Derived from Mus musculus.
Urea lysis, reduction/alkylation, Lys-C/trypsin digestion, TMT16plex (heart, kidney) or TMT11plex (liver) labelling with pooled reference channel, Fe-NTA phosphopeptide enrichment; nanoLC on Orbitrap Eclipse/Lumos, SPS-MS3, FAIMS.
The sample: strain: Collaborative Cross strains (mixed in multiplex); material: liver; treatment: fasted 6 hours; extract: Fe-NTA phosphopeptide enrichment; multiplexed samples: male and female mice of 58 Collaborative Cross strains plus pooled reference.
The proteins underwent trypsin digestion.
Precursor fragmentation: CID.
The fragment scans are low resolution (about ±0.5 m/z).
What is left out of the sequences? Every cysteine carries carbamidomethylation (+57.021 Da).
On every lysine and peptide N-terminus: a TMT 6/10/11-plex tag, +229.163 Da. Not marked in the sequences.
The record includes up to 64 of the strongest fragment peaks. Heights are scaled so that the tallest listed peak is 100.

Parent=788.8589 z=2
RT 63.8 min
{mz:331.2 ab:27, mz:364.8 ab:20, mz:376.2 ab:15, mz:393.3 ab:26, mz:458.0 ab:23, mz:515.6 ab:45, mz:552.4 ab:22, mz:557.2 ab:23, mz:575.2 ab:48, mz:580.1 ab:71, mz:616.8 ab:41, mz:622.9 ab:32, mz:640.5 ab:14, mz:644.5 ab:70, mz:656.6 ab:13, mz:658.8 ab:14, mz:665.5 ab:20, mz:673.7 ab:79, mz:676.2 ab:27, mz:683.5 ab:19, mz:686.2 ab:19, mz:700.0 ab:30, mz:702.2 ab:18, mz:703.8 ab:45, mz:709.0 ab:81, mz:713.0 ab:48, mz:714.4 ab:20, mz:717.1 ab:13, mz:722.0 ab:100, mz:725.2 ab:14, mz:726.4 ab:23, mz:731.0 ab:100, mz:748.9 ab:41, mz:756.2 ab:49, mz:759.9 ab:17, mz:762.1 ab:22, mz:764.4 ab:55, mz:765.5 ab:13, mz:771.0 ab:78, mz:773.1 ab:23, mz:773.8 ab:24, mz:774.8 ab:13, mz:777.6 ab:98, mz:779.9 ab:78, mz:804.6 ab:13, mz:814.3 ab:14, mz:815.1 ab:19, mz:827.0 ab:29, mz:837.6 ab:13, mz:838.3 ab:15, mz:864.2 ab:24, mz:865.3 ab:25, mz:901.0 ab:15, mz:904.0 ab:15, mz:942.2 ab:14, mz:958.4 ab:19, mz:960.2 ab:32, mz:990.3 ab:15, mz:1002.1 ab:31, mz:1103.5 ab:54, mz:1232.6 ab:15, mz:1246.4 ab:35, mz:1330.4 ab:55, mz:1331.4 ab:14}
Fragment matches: {"b1": 331.2, "y3": 376.2, "b3-H2O": 557.2, "b3": 575.2, "b4": 676.2, "y7-H3PO4": 702.2, "y6": 713.0, "p-H2O^2+": 779.9, "b6": 864.2, "y8": 901.0, "b8-H3PO4": 990.3, "y9": 1002.1, "b9-H3PO4": 1103.5, "b10-H3PO4": 1232.6, "y11": 1246.4, "b10": 1330.4, "b10 13C": 1331.4}
Best candidate: TPFTTSGS(+79.97)LENN, leaning, 65%; TPFTTS(+79.97)GSLENN, doubtful, 30%
The doubt is over which residue is modified.
Species: Mus musculus; Precursor neutral mass: 1575.703 Da